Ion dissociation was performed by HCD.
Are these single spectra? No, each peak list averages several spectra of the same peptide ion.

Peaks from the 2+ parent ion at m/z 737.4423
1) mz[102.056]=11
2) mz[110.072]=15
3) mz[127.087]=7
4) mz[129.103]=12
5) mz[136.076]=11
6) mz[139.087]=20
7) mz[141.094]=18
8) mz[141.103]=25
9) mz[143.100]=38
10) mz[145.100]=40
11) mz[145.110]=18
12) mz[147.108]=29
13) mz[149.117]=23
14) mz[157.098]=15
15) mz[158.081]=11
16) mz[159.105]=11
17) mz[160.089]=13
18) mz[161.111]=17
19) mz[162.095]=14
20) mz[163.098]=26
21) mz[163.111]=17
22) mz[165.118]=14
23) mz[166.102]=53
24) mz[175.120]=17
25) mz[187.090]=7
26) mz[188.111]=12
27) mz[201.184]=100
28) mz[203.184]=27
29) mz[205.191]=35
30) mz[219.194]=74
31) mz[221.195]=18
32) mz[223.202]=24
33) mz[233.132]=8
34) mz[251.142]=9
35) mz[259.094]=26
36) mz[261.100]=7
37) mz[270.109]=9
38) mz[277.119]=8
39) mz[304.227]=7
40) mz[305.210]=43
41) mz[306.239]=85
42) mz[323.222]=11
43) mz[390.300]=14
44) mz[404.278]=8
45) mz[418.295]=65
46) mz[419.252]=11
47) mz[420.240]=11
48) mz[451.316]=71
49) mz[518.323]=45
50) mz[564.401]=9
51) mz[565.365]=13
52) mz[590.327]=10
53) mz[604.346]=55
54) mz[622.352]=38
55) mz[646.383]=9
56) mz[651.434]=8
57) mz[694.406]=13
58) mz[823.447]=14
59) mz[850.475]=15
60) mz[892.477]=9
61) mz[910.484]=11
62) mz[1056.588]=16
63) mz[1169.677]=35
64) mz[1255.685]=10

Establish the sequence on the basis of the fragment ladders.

For the precursor at m/z 737.4423 in charge state 2+, the neutral mass is 1472.870 Da.

y series from the C-terminal end, starting value H2O + H+ (19.018):
y1 451.316: +432.298 = K(+304.21)
y2 564.401: +113.085 = L/I
y3 651.434: +87.033 = S
y? 1056.588: +405.154 = a stretch that the mass alone does not identify
Last y ion to MH+: 417.29 = L/I with the terminal +304.21

Reading the b ions from the N-terminus, with a proton (1.007) as the start:
b1 418.295: +417.288 = L/I with the terminal +304.21
b2 565.365: +147.070 = F
b3 694.406: +129.041 = E
b4 823.447: +129.041 = E
b5 910.484: +87.037 = S
The gap from the last b ion to the whole peptide (MH+, less water) is 545.38, which corresponds to perhaps K(+304.21) + L/I (order unknown)

The match is [iTRAQ8plex]-LFEESLK[iTRAQ8plex] (calculated mass 1472.870 Da). Note that the steps do not separate L from I.

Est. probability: 99%
Annotated peaks: 451.32 is y1 | 418.30 is b1 | 305.21 is tag ion | 1056.59 is y6 | 390.30 is a1 | 823.45 is b4 | 694.41 is b3 | 565.37 is b2 | 102.06 is imm. E | 910.48 is b5 | 564.40 is y2 | 892.48 is b5-H2O | 651.43 is y3